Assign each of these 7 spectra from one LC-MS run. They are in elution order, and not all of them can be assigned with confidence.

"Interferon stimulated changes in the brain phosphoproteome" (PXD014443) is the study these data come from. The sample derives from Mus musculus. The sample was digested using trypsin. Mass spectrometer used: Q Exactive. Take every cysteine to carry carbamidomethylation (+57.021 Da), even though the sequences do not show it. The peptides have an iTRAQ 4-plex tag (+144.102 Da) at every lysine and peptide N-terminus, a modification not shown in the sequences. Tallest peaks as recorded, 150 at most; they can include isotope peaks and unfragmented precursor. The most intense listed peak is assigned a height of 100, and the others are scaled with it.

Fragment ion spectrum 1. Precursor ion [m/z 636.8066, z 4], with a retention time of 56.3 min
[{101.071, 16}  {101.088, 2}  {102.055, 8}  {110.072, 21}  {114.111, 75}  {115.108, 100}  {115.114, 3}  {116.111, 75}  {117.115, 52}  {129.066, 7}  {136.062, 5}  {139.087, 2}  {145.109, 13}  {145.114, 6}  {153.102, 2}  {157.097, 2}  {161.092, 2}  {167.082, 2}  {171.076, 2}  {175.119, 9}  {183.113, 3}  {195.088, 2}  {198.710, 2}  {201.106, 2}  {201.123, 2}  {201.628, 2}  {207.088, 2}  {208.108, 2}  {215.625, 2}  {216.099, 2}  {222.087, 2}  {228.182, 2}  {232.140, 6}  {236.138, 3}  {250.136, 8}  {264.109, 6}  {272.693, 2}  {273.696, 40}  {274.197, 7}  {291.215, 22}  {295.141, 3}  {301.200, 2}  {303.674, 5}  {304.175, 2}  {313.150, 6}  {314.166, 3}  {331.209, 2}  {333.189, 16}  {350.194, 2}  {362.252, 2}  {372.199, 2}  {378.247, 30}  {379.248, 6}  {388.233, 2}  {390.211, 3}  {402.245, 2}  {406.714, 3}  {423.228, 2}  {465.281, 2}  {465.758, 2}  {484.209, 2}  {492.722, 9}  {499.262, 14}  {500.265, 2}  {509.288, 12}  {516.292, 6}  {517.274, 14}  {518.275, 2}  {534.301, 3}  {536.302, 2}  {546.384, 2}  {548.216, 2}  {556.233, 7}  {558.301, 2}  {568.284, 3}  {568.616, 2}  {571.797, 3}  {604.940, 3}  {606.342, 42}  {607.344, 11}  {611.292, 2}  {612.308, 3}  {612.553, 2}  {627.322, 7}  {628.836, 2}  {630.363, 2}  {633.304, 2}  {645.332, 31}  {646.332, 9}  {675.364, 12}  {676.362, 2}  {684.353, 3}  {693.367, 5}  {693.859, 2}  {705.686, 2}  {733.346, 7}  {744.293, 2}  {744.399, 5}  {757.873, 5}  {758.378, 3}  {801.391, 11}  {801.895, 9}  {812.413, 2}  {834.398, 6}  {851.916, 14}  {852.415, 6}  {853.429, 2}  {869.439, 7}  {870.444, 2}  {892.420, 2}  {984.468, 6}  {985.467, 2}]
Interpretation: STPSQVTSEEKDGHS[Phospho]PMSK
How sure: 0.99
Source protein: Microtubule-associated protein 1A (Map1a, Q9QYR6)
Marked peaks: 101.071 immonium Q, 102.055 immonium E, 110.072 immonium H, 114.111 reporter, 115.108 reporter, 115.114 reporter, 116.111 reporter, 117.115 reporter, 145.109 whole tag, 183.113 int(VT-H2O), 195.088 int(GH), 201.123 int(VT), 216.099 int(SQ), 232.140 b1, 291.215 y1, 295.141 int(PSQ-H2O), 303.674 y4²⁺, 304.175 y4²⁺ iso1, 313.150 int(PSQ), 333.189 b2, 378.247 y2, 379.248 y2 iso1, 388.233 int(KD), 402.245 a3, 406.714 y6-H3PO4²⁺, 484.209 y7²⁺, 499.262 b4-H2O, 500.265 b4-H2O iso1, 509.288 y3, 517.274 b4, 518.275 b4 iso1, 606.342 y4, 607.344 y4 iso1, 612.308 parent-H3PO4⁴⁺, 612.553 parent-H3PO4⁴⁺ iso1, 627.322 b5-H2O, 628.836 y9-H3PO4²⁺, 645.332 b5, 646.332 b5 iso1, 675.364 y5-H3PO4, 676.362 y5-H3PO4 iso1, 733.346 y10-H2O²⁺, 744.399 b6, 757.873 y11-H3PO4²⁺, 758.378 y11-H3PO4²⁺ iso1, 801.391 y12-H3PO4²⁺, 801.895 y12-H3PO4²⁺ iso1, 812.413 y6-H3PO4, 851.916 y13-H3PO4²⁺, 852.415 y13-H3PO4²⁺ iso1, 869.439 y7-H3PO4, 870.444 y7-H3PO4 iso1, 984.468 y8-H3PO4, 985.467 y8-H3PO4 iso1

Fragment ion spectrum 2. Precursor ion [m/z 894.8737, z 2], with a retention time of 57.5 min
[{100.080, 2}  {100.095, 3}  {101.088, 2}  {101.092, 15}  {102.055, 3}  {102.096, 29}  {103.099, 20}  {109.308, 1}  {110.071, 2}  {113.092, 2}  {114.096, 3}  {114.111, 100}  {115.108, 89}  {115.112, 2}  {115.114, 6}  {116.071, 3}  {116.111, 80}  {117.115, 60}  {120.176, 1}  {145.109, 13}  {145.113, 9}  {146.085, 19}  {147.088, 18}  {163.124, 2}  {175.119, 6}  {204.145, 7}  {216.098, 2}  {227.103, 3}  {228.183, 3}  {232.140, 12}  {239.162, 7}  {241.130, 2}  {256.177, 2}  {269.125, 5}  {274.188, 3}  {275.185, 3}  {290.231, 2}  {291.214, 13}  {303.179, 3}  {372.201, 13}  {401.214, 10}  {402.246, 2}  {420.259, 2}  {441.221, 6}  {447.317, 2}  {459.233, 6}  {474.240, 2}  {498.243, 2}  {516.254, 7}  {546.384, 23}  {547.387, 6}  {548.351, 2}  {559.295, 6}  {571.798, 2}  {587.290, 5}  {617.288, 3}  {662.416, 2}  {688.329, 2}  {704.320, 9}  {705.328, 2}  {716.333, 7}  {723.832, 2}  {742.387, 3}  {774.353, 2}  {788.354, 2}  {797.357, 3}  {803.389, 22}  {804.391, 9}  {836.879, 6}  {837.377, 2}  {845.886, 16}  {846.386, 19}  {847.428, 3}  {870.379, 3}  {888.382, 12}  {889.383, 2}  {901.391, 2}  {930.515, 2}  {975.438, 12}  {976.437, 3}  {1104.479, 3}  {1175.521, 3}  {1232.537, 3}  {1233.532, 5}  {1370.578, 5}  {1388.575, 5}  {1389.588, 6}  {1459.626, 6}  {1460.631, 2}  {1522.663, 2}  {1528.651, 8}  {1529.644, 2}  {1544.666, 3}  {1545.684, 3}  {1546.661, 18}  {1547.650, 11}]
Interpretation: SAS[Phospho]SGAEGDVSSEREP
How sure: 0.85
Also possible: SASS[Phospho]GAEGDVSSEREP - 0.10
Source protein: D-aminoacyl-tRNA deacylase 1 (Dtd1, Q9DD18)
Marked peaks (top candidate): 102.055 immonium E, 114.111 reporter, 115.108 reporter, 115.112 reporter, 115.114 reporter, 116.111 reporter, 117.115 reporter, 145.109 whole tag, 204.145 a1, 216.098 int(SGA), 227.103 y2-H2O, 232.140 b1, 275.185 a2, 303.179 b2, 372.201 b3-H3PO4, 401.214 y3, 459.233 b4-H3PO4, 516.254 b5-H3PO4, 587.290 b6-H3PO4, 617.288 y5, 704.320 y6, 705.328 y6 iso1, 716.333 b7-H3PO4, 723.832 b14-H3PO4²⁺, 788.354 b15-H3PO4²⁺, 803.389 y7, 804.391 y7 iso1, 845.886 parent-H3PO4²⁺, 846.386 parent-H3PO4²⁺ iso1, 888.382 b9-H3PO4, 889.383 b9-H3PO4 iso1, 901.391 y8-NH3, 975.438 y9, 976.437 y9 iso1, 1104.479 y10, 1175.521 y11, 1232.537 y12, 1459.626 y15-H3PO4, 1460.631 y15-H3PO4 iso1

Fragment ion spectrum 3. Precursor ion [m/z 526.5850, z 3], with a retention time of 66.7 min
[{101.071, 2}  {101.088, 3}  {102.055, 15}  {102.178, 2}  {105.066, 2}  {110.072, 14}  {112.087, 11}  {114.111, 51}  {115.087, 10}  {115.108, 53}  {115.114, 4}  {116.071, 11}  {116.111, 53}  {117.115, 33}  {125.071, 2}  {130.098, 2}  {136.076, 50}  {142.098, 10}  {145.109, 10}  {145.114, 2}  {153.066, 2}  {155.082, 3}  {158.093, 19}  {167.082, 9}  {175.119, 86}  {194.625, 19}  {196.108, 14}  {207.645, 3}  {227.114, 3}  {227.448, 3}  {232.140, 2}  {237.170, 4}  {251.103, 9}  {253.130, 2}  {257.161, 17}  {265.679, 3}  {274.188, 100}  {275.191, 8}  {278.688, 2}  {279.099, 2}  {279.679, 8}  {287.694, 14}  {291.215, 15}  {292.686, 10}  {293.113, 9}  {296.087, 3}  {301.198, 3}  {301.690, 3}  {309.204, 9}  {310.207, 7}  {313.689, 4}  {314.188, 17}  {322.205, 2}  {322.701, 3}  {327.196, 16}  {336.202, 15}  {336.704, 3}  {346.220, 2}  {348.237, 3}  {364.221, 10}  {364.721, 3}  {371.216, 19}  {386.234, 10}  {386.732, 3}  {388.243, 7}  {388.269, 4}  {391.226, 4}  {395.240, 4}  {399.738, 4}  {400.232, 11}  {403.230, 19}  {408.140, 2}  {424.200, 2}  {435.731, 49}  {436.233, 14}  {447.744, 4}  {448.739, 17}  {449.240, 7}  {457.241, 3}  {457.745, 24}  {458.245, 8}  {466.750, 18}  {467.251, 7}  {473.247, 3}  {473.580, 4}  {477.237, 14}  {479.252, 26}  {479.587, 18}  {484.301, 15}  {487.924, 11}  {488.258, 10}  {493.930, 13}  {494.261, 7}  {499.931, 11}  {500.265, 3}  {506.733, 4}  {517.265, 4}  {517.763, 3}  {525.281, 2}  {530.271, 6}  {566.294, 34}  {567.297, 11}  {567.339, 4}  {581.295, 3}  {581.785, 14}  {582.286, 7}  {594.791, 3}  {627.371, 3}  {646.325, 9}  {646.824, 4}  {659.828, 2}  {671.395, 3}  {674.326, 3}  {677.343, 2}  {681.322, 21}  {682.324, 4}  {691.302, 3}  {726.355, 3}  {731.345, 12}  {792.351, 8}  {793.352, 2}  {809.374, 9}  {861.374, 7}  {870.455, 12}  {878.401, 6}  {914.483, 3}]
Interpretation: SRLTS[Phospho]QDYEVR
How sure: 0.80
Also possible: SRLT[Phospho]SQDYEVR - 0.20
Source protein: Chromodomain-helicase-DNA-binding protein 8 (Chd8, Q09XV5)
Marked peaks (top candidate): 101.071 immonium Q, 102.055 immonium E, 112.087 immonium R-NH3, 114.111 reporter, 115.108 reporter, 115.114 reporter, 116.111 reporter, 117.115 reporter, 136.076 immonium Y, 145.109 whole tag, 158.093 y1-NH3, 175.119 y1, 194.625 b2²⁺, 232.140 b1, 251.103 int(DY-CO), 257.161 y2-NH3, 274.188 y2, 275.191 y2 iso1, 279.099 int(DY), 292.686 b4-H2O²⁺, 293.113 int(YE), 301.690 b4²⁺, 336.202 b5-H3PO4²⁺, 336.704 b5-H3PO4²⁺ iso1, 371.216 b2-NH3, 388.243 b2, 400.232 b6-H3PO4²⁺, 403.230 y3, 408.140 int(DYE), 457.745 b7-H3PO4²⁺, 458.245 b7-H3PO4²⁺ iso1, 484.301 b3-NH3, 493.930 parent-H3PO4³⁺, 494.261 parent-H3PO4³⁺ iso1, 506.733 b7²⁺, 566.294 y4, 567.297 y4 iso1, 671.395 b5-H3PO4, 681.322 y5, 682.324 y5 iso1, 792.351 y6-NH3, 793.352 y6-NH3 iso1, 809.374 y6, 878.401 y7-H3PO4, 914.483 b7-H3PO4

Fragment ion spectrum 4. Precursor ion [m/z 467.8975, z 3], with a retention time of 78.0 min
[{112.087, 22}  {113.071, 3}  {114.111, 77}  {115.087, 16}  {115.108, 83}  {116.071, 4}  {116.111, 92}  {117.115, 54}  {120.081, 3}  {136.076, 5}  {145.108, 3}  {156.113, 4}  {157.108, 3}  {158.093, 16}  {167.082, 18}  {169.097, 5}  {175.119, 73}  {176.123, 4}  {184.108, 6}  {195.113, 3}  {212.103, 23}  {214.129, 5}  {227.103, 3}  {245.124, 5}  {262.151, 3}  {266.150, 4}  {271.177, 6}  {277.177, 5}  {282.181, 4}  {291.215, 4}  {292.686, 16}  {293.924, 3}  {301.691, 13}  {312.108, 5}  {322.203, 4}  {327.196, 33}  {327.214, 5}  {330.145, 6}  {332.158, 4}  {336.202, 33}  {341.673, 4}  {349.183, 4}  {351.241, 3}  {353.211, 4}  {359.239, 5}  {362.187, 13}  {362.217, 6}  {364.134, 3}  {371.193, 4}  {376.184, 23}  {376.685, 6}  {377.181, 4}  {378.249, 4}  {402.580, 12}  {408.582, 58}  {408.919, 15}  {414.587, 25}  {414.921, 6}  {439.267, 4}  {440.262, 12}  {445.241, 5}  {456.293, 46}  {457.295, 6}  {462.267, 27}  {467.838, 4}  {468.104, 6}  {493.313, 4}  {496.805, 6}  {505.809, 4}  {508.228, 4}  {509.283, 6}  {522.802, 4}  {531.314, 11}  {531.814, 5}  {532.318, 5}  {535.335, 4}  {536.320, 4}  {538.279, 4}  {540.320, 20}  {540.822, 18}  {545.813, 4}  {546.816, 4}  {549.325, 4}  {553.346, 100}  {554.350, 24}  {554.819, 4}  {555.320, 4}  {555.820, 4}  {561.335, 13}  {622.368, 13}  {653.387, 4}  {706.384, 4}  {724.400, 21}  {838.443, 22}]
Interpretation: S[Phospho]LTRS[Phospho]PPAIR
How sure: 0.99
Source protein: Serine/arginine repetitive matrix protein 2 (Srrm2, Q8BTI8)
Marked peaks: 112.087 immonium R-NH3, 114.111 reporter, 115.108 reporter, 116.111 reporter, 117.115 reporter, 145.108 whole tag, 157.108 y1-H2O, 158.093 y1-NH3, 175.119 y1, 176.123 y1 iso1, 266.150 int(PPA), 271.177 y2-NH3, 277.177 y5²⁺, 282.181 int(PAI), 292.686 b4-H3PO4²⁺, 312.108 b1, 327.214 b2-H3PO4, 341.673 b4²⁺, 359.239 y3, 376.184 b5-H3PO4²⁺, 376.685 b5-H3PO4²⁺ iso1, 439.267 y4-NH3, 440.262 y8-H3PO4²⁺, 456.293 y4, 457.295 y4 iso1, 496.805 y9-H3PO4²⁺, 508.228 b3-H2O, 536.320 y5-NH3, 553.346 y5, 554.350 y5 iso1, 622.368 y6-H3PO4

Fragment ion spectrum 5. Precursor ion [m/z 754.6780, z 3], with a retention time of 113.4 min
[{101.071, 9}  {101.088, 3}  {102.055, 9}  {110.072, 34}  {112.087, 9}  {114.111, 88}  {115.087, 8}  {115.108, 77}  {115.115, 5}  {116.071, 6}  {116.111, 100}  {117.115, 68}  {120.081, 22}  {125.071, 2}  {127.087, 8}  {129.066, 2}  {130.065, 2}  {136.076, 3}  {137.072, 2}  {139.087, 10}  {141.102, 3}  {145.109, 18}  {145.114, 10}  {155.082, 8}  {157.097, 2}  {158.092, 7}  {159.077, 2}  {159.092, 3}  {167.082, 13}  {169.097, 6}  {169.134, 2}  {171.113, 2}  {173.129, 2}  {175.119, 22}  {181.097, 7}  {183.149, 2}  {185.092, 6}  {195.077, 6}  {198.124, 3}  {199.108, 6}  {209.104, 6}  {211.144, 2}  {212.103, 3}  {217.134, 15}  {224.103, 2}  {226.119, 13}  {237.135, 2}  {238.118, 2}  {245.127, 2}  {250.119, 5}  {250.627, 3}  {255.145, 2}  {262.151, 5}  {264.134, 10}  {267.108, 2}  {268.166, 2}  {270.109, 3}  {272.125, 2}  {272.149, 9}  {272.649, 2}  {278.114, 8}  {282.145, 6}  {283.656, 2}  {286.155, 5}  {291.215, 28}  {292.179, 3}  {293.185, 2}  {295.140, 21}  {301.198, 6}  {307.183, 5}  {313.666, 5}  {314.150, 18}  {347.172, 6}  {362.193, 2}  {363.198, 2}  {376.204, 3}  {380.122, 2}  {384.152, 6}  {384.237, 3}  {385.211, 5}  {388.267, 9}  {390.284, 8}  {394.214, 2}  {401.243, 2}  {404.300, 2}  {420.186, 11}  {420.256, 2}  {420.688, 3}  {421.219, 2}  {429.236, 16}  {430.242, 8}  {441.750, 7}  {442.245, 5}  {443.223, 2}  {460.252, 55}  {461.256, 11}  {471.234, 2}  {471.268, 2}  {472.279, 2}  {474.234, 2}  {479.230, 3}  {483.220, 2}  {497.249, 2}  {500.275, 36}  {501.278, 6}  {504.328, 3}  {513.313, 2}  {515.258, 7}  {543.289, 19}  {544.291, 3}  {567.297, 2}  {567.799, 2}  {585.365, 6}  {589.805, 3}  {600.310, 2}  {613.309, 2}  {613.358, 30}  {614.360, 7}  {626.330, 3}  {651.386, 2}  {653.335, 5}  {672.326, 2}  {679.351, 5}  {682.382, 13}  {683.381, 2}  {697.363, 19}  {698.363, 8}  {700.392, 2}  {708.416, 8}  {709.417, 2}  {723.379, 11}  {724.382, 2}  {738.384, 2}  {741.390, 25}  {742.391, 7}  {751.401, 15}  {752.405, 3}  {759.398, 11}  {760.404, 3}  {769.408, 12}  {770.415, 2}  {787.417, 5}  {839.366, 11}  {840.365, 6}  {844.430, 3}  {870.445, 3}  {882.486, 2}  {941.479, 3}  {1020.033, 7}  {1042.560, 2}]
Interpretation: FHALSS[Phospho]PQSPFPTT[Phospho]PTSR
How sure: 0.50
Also possible: FHALSSPQS[Phospho]PFPTT[Phospho]PTSR - 0.45
Source protein: Signal-induced proliferation-associated 1-like protein 1 (Sipa1l1, Q8C0T5)
Marked peaks (top candidate): 101.071 immonium Q, 110.072 immonium H, 112.087 immonium R-NH3, 114.111 reporter, 115.108 reporter, 115.115 reporter, 116.111 reporter, 117.115 reporter, 120.081 immonium F, 145.109 whole tag, 157.097 int(SP-CO), 158.092 y1-NH3, 167.082 int(SP-H2O), 171.113 int(PT-CO), 175.119 y1, 181.097 int(PT-H2O), 185.092 int(SP), 198.124 int(PQ-CO), 199.108 int(PT), 209.104 int(HA), 226.119 int(PQ), 245.127 y2-NH3, 262.151 y2, 272.149 y5-H3PO4²⁺, 272.649 y5-H3PO4²⁺ iso1, 292.179 b1, 307.183 b4²⁺, 363.198 y3, 380.122 int(PTT[Phospho]), 385.211 b6-H3PO4²⁺, 401.243 a2, 420.186 y7²⁺, 420.688 y7²⁺ iso1, 429.236 b2, 430.242 b2 iso1, 442.245 y4-H2O, 443.223 y4-NH3, 460.252 y4, 461.256 y4 iso1, 472.279 a3, 500.275 b3, 501.278 b3 iso1, 543.289 y5-H3PO4, 544.291 y5-H3PO4 iso1, 585.365 a4, 589.805 b10-H3PO4²⁺, 613.358 b4, 614.360 b4 iso1, 682.382 b5-H2O, 683.381 b5-H2O iso1, 700.392 b5, 741.390 y7-H3PO4, 742.391 y7-H3PO4 iso1, 769.408 b6-H3PO4, 770.415 b6-H3PO4 iso1, 839.366 y7, 840.365 y7 iso1

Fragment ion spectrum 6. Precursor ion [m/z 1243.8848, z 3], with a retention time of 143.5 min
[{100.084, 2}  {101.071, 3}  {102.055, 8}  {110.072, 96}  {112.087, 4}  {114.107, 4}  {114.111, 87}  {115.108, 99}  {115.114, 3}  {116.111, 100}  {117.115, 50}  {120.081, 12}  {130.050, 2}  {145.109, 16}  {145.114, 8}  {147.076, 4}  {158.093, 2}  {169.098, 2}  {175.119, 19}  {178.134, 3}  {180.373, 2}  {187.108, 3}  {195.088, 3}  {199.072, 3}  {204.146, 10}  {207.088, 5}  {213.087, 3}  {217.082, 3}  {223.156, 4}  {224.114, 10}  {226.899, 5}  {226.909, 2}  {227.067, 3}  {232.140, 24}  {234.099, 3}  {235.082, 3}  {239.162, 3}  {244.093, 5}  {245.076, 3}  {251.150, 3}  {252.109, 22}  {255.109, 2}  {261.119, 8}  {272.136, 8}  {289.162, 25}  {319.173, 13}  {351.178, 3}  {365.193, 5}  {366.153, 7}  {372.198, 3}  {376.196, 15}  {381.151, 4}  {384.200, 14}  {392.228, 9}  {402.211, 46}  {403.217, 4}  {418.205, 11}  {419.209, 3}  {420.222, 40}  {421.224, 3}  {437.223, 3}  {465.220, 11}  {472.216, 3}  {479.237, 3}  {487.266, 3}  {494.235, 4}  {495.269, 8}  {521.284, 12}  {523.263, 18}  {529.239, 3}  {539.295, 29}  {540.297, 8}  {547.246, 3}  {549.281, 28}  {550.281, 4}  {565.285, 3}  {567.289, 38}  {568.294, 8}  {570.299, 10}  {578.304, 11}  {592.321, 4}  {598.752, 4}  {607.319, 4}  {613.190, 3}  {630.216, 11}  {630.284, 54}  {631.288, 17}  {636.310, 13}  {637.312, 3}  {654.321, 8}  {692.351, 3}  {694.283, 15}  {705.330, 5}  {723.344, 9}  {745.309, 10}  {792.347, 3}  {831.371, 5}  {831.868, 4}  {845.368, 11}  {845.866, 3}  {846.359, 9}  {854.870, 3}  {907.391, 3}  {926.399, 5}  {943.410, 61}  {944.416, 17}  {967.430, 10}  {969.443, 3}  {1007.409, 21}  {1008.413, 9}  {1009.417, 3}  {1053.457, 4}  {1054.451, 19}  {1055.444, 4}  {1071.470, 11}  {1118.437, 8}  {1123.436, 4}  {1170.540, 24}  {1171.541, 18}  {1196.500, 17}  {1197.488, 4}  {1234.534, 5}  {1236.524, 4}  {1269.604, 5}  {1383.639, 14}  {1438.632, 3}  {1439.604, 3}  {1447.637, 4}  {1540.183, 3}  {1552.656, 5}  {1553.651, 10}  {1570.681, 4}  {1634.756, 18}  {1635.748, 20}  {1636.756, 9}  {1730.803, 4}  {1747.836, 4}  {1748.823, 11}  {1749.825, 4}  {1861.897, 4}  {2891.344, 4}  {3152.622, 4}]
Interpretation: SSTFSS[Phospho]FDNDIENHLIGGHNVVQPTDM[Oxidation]EENR
How sure: 0.95
Source protein: TBC1 domain family member 1 (Tbc1d1, Q60949)
Marked peaks: 101.071 immonium Q, 102.055 immonium E, 110.072 immonium H, 112.087 immonium R-NH3, 114.107 reporter, 114.111 reporter, 115.108 reporter, 115.114 reporter, 116.111 reporter, 117.115 reporter, 120.081 immonium F, 145.109 whole tag, 158.093 y1-NH3, 175.119 y1, 195.088 int(GH), 199.072 int(TD-H2O), 204.146 a1, 217.082 int(TD), 223.156 int(HL-CO), 224.114 int(NH-CO), 232.140 b1, 244.093 int(EN), 251.150 int(HL), 252.109 int(NH), 272.136 y2-NH3, 289.162 y2, 319.173 b2, 351.178 int(HNV), 365.193 int(NHL), 366.153 int(GGHN), 381.151 int(ENH), 392.228 a3, 402.211 b3-H2O, 403.217 b3-H2O iso1, 418.205 y3, 419.209 y3 iso1, 420.222 b3, 421.224 b3 iso1, 494.235 int(IENH), 529.239 y4-H2O, 539.295 a4, 540.297 a4 iso1, 547.246 y4, 549.281 b4-H2O, 550.281 b4-H2O iso1, 567.289 b4, 568.294 b4 iso1, 630.284 y5-CH4SO, 631.288 y5-CH4SO iso1, 636.310 b5-H2O, 637.312 b5-H2O iso1, 654.321 b5, 694.283 y5, 723.344 b6-H3PO4, 745.309 y6-CH4SO, 846.359 y7-CH4SO, 943.410 y8-CH4SO, 944.416 y8-CH4SO iso1, 1007.409 y8, 1008.413 y8 iso1, 1009.417 y8 iso2, 1071.470 y9-CH4SO, 1118.437 y9-NH3, 1170.540 y10-CH4SO, 1171.541 y10-CH4SO iso1, 1234.534 y10, 1269.604 y11-CH4SO, 1447.637 y12, 1570.681 b13-H3PO4, 1634.756 y15-CH4SO, 1635.748 y15-CH4SO iso1, 1636.756 y15-CH4SO iso2, 1747.836 y16-CH4SO

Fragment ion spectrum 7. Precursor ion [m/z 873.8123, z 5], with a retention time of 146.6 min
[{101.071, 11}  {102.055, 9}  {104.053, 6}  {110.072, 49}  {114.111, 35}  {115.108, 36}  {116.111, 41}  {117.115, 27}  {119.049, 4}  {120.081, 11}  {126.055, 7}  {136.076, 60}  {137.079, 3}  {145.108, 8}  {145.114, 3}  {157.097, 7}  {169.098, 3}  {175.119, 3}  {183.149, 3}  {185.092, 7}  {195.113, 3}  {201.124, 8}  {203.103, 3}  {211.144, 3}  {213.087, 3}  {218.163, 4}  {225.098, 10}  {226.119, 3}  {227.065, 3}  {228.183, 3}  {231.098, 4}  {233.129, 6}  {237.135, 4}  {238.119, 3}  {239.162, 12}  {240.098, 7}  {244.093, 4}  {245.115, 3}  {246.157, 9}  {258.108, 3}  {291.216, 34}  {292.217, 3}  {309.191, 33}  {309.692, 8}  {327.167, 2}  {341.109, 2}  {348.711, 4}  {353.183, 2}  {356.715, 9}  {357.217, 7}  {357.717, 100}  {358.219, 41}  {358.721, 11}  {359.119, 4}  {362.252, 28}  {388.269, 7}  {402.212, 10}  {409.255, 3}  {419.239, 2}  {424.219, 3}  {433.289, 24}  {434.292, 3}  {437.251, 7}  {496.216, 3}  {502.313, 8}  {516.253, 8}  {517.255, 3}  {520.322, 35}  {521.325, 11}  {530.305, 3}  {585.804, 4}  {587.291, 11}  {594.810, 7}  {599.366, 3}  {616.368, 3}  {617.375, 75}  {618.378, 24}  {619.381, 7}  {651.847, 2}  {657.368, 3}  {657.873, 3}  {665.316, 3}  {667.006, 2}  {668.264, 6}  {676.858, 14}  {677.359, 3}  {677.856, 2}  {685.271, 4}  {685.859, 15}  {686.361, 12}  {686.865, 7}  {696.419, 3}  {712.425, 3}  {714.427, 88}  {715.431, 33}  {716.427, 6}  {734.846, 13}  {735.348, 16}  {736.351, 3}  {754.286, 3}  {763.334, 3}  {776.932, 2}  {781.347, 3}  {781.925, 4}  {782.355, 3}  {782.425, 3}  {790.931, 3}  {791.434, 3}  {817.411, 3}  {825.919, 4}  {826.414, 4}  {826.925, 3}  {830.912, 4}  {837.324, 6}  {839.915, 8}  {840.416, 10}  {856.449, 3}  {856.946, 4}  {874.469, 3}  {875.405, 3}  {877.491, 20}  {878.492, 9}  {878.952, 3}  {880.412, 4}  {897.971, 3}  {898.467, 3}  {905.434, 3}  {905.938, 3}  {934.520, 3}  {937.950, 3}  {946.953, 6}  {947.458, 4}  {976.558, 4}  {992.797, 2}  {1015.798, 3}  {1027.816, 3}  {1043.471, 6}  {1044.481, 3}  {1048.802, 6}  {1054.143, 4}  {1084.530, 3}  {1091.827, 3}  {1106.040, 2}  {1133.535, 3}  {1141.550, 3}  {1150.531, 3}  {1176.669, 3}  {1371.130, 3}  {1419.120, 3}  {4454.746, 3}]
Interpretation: TSS[Phospho]NASTISGRLS[Phospho]PIMTEQDDLGDGDVHSLVYPPSAAK
How sure: 0.50
Also possible: TS[Phospho]SNASTISGRLS[Phospho]PIMTEQDDLGDGDVHSLVYPPSAAK - 0.40
Source protein: Forkhead box protein O1 (Foxo1, Q9R1E0)
Marked peaks (top candidate): 101.071 immonium Q, 102.055 immonium E, 104.053 immonium M, 110.072 immonium H, 114.111 reporter, 115.108 reporter, 116.111 reporter, 117.115 reporter, 136.076 immonium Y, 137.079 immonium Y iso1, 145.108 whole tag, 157.097 int(PS-CO), 183.149 int(PI-CO), 185.092 int(PS), 195.113 int(PP), 201.124 int(IS), 203.103 int(TE-CO), 211.144 int(PI), 213.087 int(TE-H2O), 218.163 a1, 225.098 int(HS), 231.098 int(TE), 237.135 int(VH), 240.098 int(EQ-H2O), 244.093 int(QD), 246.157 b1, 258.108 int(EQ), 291.216 y1, 292.217 y1 iso1, 309.191 y5²⁺, 309.692 y5²⁺ iso1, 327.167 int(PSAA), 348.711 y6-H2O²⁺, 353.183 int(PPSA), 357.717 y6²⁺, 358.219 y6²⁺ iso1, 358.721 y6²⁺ iso2, 359.119 int(QDD), 362.252 y2, 402.212 b3-H3PO4, 424.219 int(PPSAA), 433.289 y3, 434.292 y3 iso1, 437.251 int(VHSL), 502.313 y4-H2O, 516.253 b4-H3PO4, 517.255 b4-H3PO4 iso1, 520.322 y4, 521.325 y4 iso1, 587.291 b5-H3PO4, 594.810 b11-H3PO4²⁺, 599.366 y5-H2O, 617.375 y5, 618.378 y5 iso1, 619.381 y5 iso2, 657.368 y11²⁺, 657.873 y11²⁺ iso1, 685.271 b5, 696.419 y6-H2O, 714.427 y6, 715.431 y6 iso1, 734.846 b13-H3PO4²⁺, 735.348 b13-H3PO4²⁺ iso1, 754.286 b6-H2O, 839.915 b15-H3PO4²⁺, 840.416 b15-H3PO4²⁺ iso1, 877.491 y7, 878.492 y7 iso1, 878.952 y16²⁺, 905.434 b16-H3PO4²⁺, 905.938 b16-H3PO4²⁺ iso1, 976.558 y8, 1106.040 y20-NH3²⁺, 1176.669 y10